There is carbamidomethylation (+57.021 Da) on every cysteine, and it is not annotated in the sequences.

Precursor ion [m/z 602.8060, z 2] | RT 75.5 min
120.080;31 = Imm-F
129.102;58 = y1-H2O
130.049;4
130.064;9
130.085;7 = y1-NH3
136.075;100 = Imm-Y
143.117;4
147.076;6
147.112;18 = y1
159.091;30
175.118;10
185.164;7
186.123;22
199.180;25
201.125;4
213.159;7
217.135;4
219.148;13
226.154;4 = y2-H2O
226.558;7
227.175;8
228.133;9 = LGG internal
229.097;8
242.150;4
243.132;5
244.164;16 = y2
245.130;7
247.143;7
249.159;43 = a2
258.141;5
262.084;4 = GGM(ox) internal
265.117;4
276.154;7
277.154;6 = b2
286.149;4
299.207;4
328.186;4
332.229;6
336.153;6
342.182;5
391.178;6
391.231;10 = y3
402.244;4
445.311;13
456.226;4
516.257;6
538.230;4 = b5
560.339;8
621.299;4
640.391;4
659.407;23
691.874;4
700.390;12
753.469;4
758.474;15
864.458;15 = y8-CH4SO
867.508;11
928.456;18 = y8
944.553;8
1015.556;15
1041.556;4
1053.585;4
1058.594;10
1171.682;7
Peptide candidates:
#1 YLGGM(ox)YIFPK: 0.99
Chemical formula: C59H85N11O14S
Mass error: -2.0 ppm
Share of listed intensity explained: 46%
Backbone bonds with an ion: 5 of 9
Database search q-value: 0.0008
Residues the ladder does not order: Y1-L2, G3-M5, Y6-I7

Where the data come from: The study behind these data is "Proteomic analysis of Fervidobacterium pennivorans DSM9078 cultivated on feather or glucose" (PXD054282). The origin of the sample is Fervidobacterium pennivorans DSM 9078. Sample details: strain: DSM 9078; genome: CP003260. Enzyme: trypsin. Data acquired on Orbitrap Exploris 480.